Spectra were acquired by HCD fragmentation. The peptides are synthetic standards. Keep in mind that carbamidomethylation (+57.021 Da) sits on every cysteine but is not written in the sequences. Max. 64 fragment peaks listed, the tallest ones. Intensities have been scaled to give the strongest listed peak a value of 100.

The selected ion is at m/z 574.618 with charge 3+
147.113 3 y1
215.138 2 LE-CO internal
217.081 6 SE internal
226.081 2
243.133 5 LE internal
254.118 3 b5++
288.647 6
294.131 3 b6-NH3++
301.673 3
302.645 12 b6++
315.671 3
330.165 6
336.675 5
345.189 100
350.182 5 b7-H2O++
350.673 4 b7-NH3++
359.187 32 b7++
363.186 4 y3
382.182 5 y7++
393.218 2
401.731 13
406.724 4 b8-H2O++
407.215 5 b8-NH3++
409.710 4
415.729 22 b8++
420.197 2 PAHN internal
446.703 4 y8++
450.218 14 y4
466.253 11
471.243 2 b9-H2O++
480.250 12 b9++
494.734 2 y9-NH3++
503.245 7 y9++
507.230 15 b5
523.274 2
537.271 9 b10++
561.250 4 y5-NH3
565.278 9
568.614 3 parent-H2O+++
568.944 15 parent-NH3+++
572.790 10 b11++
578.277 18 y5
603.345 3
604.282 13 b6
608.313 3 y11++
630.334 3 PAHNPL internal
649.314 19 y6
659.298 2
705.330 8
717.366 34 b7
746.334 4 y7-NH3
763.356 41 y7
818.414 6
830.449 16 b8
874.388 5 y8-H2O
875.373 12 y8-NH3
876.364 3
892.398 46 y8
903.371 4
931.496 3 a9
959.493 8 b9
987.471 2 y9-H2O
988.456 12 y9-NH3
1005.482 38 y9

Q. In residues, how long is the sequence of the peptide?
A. Length: 16 residues.

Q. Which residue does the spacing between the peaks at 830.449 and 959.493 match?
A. It works out to 129.044, which fits glutamate (E) (residue mass 129.043).

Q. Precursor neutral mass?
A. The m/z less the proton mass (1.00728), all multiplied by 3, is 1720.832 Da.

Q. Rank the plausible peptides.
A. SPAHNPLLENAQSSEK (99%)

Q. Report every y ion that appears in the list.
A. y1, y3, y4, y5, y6, y7, y8, y9 and y11.

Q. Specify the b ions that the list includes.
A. b5, b6, b7, b8, b9, b10 and b11.

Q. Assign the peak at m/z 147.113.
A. The peak at m/z 147.113 is assigned to y1, which represents the last residue (K), charge 1+.